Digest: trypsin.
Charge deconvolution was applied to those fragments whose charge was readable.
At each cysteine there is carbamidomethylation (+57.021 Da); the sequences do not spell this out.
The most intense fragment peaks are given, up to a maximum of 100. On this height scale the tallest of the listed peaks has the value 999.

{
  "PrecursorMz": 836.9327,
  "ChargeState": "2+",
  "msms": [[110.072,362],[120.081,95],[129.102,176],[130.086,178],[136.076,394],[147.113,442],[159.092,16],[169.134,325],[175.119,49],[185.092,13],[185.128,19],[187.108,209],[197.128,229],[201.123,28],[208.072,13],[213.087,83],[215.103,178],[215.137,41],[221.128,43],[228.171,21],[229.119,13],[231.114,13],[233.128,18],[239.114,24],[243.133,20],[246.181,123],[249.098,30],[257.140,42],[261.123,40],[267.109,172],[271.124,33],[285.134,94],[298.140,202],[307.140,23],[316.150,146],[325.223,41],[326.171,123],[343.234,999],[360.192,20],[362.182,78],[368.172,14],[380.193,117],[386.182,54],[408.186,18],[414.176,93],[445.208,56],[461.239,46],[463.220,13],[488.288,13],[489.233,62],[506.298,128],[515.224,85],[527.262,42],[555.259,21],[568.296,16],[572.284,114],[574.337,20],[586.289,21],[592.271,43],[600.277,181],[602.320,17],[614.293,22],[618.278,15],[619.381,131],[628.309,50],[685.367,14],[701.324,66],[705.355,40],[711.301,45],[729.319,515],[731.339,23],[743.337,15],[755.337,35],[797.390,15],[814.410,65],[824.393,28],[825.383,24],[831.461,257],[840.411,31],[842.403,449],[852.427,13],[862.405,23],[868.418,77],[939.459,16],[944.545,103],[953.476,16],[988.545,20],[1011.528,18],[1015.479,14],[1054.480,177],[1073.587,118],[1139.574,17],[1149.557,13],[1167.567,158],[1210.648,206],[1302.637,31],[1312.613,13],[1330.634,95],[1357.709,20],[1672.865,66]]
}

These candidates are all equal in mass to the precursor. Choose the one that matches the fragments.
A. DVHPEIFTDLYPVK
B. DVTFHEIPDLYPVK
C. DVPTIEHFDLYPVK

B (DVTFHEIPDLYPVK).

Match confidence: 0.99
Identified fragments:
H immonium	110.072
F immonium	120.081
y1-H2O	129.102
y1-NH3	130.086
Y immonium	136.076
y1	147.113
int. PV-CO	169.134
int. PD-CO	185.092
a2	187.108
int. PV	197.128
int. VT	201.123
int. PD	213.087
b2	215.103
int. EI-CO	215.137
y2-H2O	228.171
int. DL	229.119
int. YP-CO	233.128
int. HE-CO	239.114
int. EI	243.133
y2	246.181
int. HE-H2O	249.098
int. FH-CO	257.140
int. YP	261.123
int. HE	267.109
int. FH	285.134
b3-H2O	298.140
b3	316.150
y3-H2O	325.223
int. IPD	326.171
y3	343.234
int. YPV	360.192
int. HEI-H2O	362.182
int. TFH-H2O	368.172
int. HEI	380.193
int. TFH	386.182
int. FHE	414.176
b4-H2O	445.208
b4	463.220
y4-H2O	488.288
int. PDLY	489.233
y4	506.298
int. TFHE	515.224
int. FHEI	527.262
a5	572.284
int. PDLYP	586.289
b5	600.277
y5	619.381
a6	701.324
b6	729.319
a7	814.410
b7-H2O	824.393
y7	831.461
b7	842.403
b8	939.459
y8	944.545
b9	1054.480
y9	1073.587
a10	1139.574
b10-H2O	1149.557
b10	1167.567
y10	1210.648
a11	1302.637
b11-H2O	1312.613
b11	1330.634
y11	1357.709
p	1672.865